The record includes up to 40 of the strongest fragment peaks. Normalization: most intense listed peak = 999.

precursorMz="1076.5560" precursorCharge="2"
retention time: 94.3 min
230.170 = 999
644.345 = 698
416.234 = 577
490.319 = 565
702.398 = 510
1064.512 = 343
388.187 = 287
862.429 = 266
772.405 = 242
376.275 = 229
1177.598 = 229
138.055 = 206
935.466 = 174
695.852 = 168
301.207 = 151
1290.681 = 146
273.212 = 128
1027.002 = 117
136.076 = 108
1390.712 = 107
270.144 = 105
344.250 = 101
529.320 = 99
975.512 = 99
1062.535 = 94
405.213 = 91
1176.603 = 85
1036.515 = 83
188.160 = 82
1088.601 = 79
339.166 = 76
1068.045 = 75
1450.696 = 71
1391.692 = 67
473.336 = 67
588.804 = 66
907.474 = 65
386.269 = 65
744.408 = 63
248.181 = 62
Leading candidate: (tmt)-ADLDQYELLC(cam)PDNK(tmt) [0.99]
Mods: a TMT 6/10/11-plex tag on the N-terminus, carbamidomethylation on C10 and a TMT 6/10/11-plex tag on K14; Mass error: +2.4 ppm; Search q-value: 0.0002; Neutral mass: 2151.097 Da; Order taken from the database: P11-D12
Assigned peaks:
230.170 = 999 (intact tag)
644.345 = 698 (b4)
416.234 = 577 (b2)
490.319 = 565 (y2)
702.398 = 510 (y4)
1064.512 = 343 (b7)
388.187 = 287 (unknown)
862.429 = 266 (y5)
772.405 = 242 (b5)
376.275 = 229 (y1)
1177.598 = 229 (b8)
138.055 = 206 (unknown)
935.466 = 174 (b6)
695.852 = 168 (unknown)
301.207 = 151 (b1)
1290.681 = 146 (b9)
273.212 = 128 (a1)
1027.002 = 117 (unknown)
136.076 = 108 (immonium Y)
1390.712 = 107 (unknown)
270.144 = 105 (unknown)
344.250 = 101 (unknown)
529.320 = 99 (b3)
975.512 = 99 (y6)
1062.535 = 94 (unknown)
405.213 = 91 (unknown)
1176.603 = 85 (unknown)
1036.515 = 83 (a7)
188.160 = 82 (unknown)
1088.601 = 79 (y7)
339.166 = 76 (unknown)
1068.045 = 75 (prec-NH3++)
1450.696 = 71 (b10)
1391.692 = 67 (unknown)
473.336 = 67 (unknown)
588.804 = 66 (unknown)
907.474 = 65 (a6)
386.269 = 65 (unknown)
744.408 = 63 (a5)
248.181 = 62 (unknown)

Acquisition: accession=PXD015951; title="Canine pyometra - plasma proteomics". Sample origin: Canis lupus familiaris. The sample: material: blood plasma. Proteins were digested with trypsin. Run on Q Exactive Plus.